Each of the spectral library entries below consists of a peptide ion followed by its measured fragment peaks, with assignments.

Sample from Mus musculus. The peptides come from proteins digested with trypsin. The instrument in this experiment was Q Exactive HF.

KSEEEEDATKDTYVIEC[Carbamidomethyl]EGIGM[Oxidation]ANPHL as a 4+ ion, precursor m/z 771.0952
102.055;24 Imm-E,
129.102;22,
130.086;6,
132.077;8,
133.043;26 Imm-C(cam),
136.075;43 Imm-Y,
143.118;9 GI-CO internal,
147.113;11,
151.360;7,
171.112;7 GI internal,
199.071;9,
230.113;25,
235.119;8 PH internal,
243.108;28,
243.133;10 IE internal,
269.160;12 y2,
272.070;9 EC[Carbamidomethyl]-H2O internal,
290.080;13 EC[Carbamidomethyl] internal,
346.180;10,
347.101;23 C[Carbamidomethyl]EG internal,
366.212;56 y3,
413.219;9,
551.292;10 y5,
603.259;7 b5,
682.299;8 b12(2+),
691.350;11 y7-CH4SO,
732.300;8 b6,
749.826;9,
755.348;100 y7,
763.826;25 b13(2+),
799.360;25,
804.355;12 b14-H2O(2+),
813.360;64 b14(2+),
818.310;8,
826.433;10,
847.335;9 b7,
855.902;8,
869.901;28 b15(2+),
918.359;9 b8,
925.451;31 y9,
934.421;28 b16(2+),
942.440;8,
998.987;12,
1034.509;22,
1091.546;10,
1107.471;39 b19(2+),
2504.196;8,
2675.881;10
Estimated probability: 0.99

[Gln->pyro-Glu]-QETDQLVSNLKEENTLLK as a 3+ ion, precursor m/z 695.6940
101.071;13 Imm-Q,
104.053;11,
120.081;64,
129.102;27 y1-H2O,
130.086;11 y1-NH3,
147.113;25 y1,
161.092;13,
165.102;11,
171.076;22,
172.115;12,
175.118;11,
186.087;14,
202.082;11,
210.025;35,
212.041;13,
217.082;24,
217.137;94,
219.079;43,
241.081;22 b2,
244.093;26,
245.131;21,
247.074;43,
258.108;14,
260.196;22 y2,
276.134;24,
285.039;22,
289.186;19,
342.128;24 b3,
345.140;28 TDQ internal,
377.195;11,
418.229;13,
439.145;19 b4-H2O,
457.155;34 b4,
474.182;14 ETDQ internal,
531.313;25,
557.157;25,
567.203;12 b5-H2O,
585.213;25 b5,
601.341;16 y10(2+),
637.276;11,
644.858;100 y11(2+),
678.383;12,
698.296;20 b6,
735.403;91,
738.324;25,
739.328;26,
750.934;63 y13(2+),
779.364;12,
806.450;46 y14-NH3(2+),
814.960;12 y14(2+),
815.467;15 y14(2+) M+1,
834.471;40,
846.456;27 y7,
867.369;26 b8-NH3,
868.372;37,
872.477;26 y15(2+),
878.436;17,
974.549;24 y8,
979.401;11,
995.422;10,
996.428;26,
1143.497;18,
1146.497;70,
1288.708;12 y11
Estimated probability: 0.99

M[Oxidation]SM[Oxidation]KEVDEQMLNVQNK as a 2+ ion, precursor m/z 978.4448
129.102;23 y1-H2O,
214.162;16,
214.174;24,
228.134;8 LN internal,
235.074;8 b2,
261.155;53 y2,
276.137;7 M[Oxidation]K internal,
318.110;8 b3-CH4SO,
364.097;7 b3-H2O,
371.202;24 y3-H2O,
372.186;32 y3-NH3,
382.108;11 b3,
389.214;44 y3,
446.205;8 b4-CH4SO,
488.282;35 y4,
500.130;6,
510.204;7 b4,
555.727;6 b9(2+),
575.246;6 b5-CH4SO,
602.323;42 y5,
621.241;7 b10(2+),
639.242;10 b5,
674.315;19 b6-CH4SO,
715.406;22 y6,
722.910;8,
738.313;20 b6,
784.340;7 b13(2+),
786.581;18,
788.398;8,
789.344;7 b7-CH4SO,
793.386;9,
846.444;17 y7,
853.343;11 b7,
903.101;6,
914.444;28,
937.940;10,
946.447;100 precursor-CH4SO(2+),
946.850;6,
969.442;8 precursor-H2O(2+),
969.929;9 precursor-NH3(2+),
1103.544;10 y9,
1110.432;6 b9,
1218.575;30 y10,
1317.632;20 y11,
1446.676;21 y12,
1469.597;6,
1503.677;11 b13-CH4SO,
1882.254;7
Estimated probability: 0.99